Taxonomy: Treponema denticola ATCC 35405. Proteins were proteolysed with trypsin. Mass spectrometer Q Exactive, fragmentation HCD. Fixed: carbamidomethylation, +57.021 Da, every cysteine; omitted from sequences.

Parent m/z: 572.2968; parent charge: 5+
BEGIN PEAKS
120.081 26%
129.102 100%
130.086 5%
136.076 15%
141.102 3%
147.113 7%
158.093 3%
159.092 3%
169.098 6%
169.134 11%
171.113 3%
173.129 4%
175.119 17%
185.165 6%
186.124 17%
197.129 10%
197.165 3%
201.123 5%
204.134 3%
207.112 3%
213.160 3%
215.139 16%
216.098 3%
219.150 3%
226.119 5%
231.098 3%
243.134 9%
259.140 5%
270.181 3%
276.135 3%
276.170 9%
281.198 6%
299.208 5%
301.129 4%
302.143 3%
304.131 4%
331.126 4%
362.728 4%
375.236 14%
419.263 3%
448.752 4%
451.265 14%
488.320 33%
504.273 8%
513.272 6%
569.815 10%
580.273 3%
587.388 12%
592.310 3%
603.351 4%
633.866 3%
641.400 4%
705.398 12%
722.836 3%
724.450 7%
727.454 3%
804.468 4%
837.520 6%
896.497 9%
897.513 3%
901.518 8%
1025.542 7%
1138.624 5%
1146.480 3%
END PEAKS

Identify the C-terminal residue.
Residue: arginine (R).

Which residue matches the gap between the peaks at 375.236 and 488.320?
The spacing of 113.084 matches leucine or isoleucine (L/I), whose residue mass is 113.084.

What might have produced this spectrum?
GKLSQDYHTEAVDFKIEGDHVLVTR
Confidence in the match: 0.99
Other candidates: none

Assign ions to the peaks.
175.119 is y1, 276.170 is y2, 375.236 is y3, 488.320 is y4, 587.388 is y5, 724.450 is y6, 362.728 is y6^2, 896.497 is y8, 448.752 is y8^2, 1025.542 is y9, 513.272 is y9^2, 1138.624 is y10, 569.815 is y10^2, 633.866 is y11^2, 186.124 is b2, 299.208 is b3, 580.273 is b10^2, 722.836 is b13^2, 158.093 is y1-17, 259.140 is y2-17, 504.273 is y9-18^2, 169.098 is b2-17, 281.198 is b3-18, 141.102 is b3-18^2, 171.113 is int. AV, 173.129 is int. LS-28, 185.165 is int. VL-28, 201.123 is int. LS, 213.160 is int. VL, 215.139 is int. IE-28, 216.098 is int. SQ, 231.098 is int. TE, 243.134 is int. IE, 301.129 is int. YH, 331.126 is int. SQD, 120.081 is immonium F, 136.076 is immonium Y